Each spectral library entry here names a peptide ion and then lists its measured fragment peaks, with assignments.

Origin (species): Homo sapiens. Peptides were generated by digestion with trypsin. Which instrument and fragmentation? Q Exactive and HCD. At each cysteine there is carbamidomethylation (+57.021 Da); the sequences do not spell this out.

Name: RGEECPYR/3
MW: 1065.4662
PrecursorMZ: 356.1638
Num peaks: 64
110.0725 9
112.0878 13 Imm-R-NH3
115.0876 11
116.0174 24
116.0714 7
120.0816 6
128.0825 63
129.0667 6
129.1030 32
130.0875 16
133.0437 23 Imm-C(cam)
136.0764 20 Imm-Y
143.0822 41
144.0878 14
145.1092 10
147.1135 35
152.0711 7
158.0928 13 y1-NH3
159.1003 6
173.1292 13
175.1199 100 y1
183.1133 9
183.1503 10
185.1657 40
197.1292 9
201.1243 17
211.1444 7
213.1614 13
214.1315 8 b2
214.1640 16
215.1401 25
218.1227 7 y3(2+)
226.1684 15
227.1706 16
229.1321 12
233.1288 7
242.1505 16
243.1355 7
244.1672 12
255.1458 7
257.1514 7
258.1521 7
270.1570 27
272.1726 39
285.0096 7
286.0100 12
287.0089 9
315.1770 7 a3
321.1576 11 y2-NH3
338.1804 33 y2
339.1751 8
339.2139 6
340.1981 14
341.1623 8
341.2024 87
343.1731 25 b3
418.2090 7 y3-NH3
435.2368 71 y3
444.2222 23 a4
471.2342 7
472.2178 37 b4
489.2431 34
490.2533 8
616.3089 9
Assignment confidence: confident, 99%

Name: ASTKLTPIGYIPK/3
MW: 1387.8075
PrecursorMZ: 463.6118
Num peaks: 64
110.0721 100
113.0715 5
119.0498 7
120.0816 8
123.0448 6
129.1029 52 y1-H2O
130.0870 23 y1-NH3
131.0816 8 a2
136.0764 79 Imm-Y
141.1028 8
143.0821 5
147.1135 34 y1
150.0555 13
152.0712 21
159.0772 9 b2
159.0922 7
169.0979 15
175.1204 5
181.1101 13
183.1499 15
192.0778 7
193.0981 6
193.6245 7
200.1392 7
201.1240 6
209.1048 24
211.1450 5
218.1509 23
226.1550 13 y2-H2O
230.1514 7
235.1204 9
240.1347 12
244.1664 100 y2
249.1606 18
258.1452 5
265.1551 9
288.1460 5
289.1884 12
300.4045 5
322.1900 7
334.1791 6 internal-IGY
337.1630 5
350.2106 6 b7(2+)
357.2510 10 y3
377.1934 5
384.2244 8
386.2412 54
394.2411 5 y7(2+)
403.2283 5
431.2289 7 internal-PIGY
483.2986 8 b5-H2O
505.2960 9
523.3037 14
558.3276 7
577.3373 36 y5
584.3444 14 b6-H2O
602.3542 29 b6
634.3304 5
647.3916 4
648.3929 6
649.3999 7
690.4233 7 y6
722.3994 11
787.4824 6 y7
Assignment confidence: confident, 99%